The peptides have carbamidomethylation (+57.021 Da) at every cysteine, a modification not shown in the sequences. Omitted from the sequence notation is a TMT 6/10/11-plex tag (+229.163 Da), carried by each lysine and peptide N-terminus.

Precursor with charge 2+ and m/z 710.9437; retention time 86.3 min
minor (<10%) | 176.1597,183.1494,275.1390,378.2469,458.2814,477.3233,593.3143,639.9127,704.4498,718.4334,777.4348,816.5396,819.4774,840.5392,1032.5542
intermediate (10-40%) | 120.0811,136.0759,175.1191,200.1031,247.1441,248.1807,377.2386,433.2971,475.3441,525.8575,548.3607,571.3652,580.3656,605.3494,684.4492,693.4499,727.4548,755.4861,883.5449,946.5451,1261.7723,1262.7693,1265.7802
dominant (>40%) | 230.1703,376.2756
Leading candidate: FIDLLDVK, 0.99
PTMs: only the fixed ones
Calculated mass: 1419.8743 Da
Precursor mass error: -1.0 ppm
Explained intensity: 38%
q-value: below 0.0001
Neutral mass: 1419.873 Da
What each peak is: 120.0811 is imm. F, 230.1703 is cleaved tag, 376.2756 is y1, 377.2386 is b1, 475.3441 is y2, 605.3494 is b3, 718.4334 is b4, 816.5396 is y5, 946.5451 is b6

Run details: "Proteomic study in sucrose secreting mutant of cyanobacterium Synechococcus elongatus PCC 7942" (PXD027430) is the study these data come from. Material from Synechococcus elongatus PCC 7942 = FACHB-805 was analysed. Experimental condition: strain: PCC 7942. Proteins were subjected to digestion with trypsin. The measurements were made on Q Exactive HF.